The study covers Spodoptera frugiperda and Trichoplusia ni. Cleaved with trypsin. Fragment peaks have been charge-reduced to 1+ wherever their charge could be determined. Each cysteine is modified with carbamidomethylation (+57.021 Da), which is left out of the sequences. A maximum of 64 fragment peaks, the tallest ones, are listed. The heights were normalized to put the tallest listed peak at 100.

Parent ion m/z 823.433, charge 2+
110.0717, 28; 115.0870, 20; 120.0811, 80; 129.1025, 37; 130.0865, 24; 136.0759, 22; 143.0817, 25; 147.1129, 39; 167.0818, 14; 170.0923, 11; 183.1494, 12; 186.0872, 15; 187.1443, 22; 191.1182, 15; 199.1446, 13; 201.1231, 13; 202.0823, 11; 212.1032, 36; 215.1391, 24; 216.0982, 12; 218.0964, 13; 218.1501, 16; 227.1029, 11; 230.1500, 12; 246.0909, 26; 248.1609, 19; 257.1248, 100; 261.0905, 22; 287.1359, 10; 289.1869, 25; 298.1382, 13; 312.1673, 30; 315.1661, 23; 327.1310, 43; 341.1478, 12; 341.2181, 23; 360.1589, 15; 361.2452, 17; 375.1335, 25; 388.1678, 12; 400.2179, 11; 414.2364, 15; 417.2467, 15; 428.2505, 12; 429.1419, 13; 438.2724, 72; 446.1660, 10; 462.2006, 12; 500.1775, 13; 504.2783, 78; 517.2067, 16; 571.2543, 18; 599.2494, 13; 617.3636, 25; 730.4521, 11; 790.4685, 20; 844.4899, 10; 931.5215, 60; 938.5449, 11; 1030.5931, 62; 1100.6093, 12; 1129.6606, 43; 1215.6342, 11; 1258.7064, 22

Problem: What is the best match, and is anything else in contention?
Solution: {"AANMEVVSNLISQAAK": "99%"}

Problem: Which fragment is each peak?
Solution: 115.0870 [a2+] | 129.1025 [y1-H2O+] | 130.0865 [y1-NH3+] | 143.0817 [b2+] | 147.1129 [y1+] | 186.0872 [AN internal] | 199.1446 [VV internal] | 201.1231 [y2-NH3+] | 202.0823 [SN internal] | 216.0982 [SQ internal] | 218.0964 [NM-CO internal] | 218.1501 [y2+] | 246.0909 [NM internal] | 257.1248 [b3+] | 261.0905 [ME internal] | 287.1359 [SQA internal] | 289.1869 [y3+] | 315.1661 [SNL internal] | 341.2181 [NLI internal] | 360.1589 [MEV internal] | 375.1335 [NME internal] | 388.1678 [b4+] | 400.2179 [y4-NH3+] | 414.2364 [y8-NH3++] | 417.2467 [y4+] | 428.2505 [SNLI internal] | 500.1775 [b5-NH3+] | 504.2783 [y5+] | 517.2067 [b5+] | 599.2494 [b6-NH3+] | 617.3636 [y6+] | 730.4521 [y7+] | 844.4899 [y8+] | 931.5215 [y9+] | 1030.5931 [y10+] | 1129.6606 [y11+] | 1258.7064 [y12+]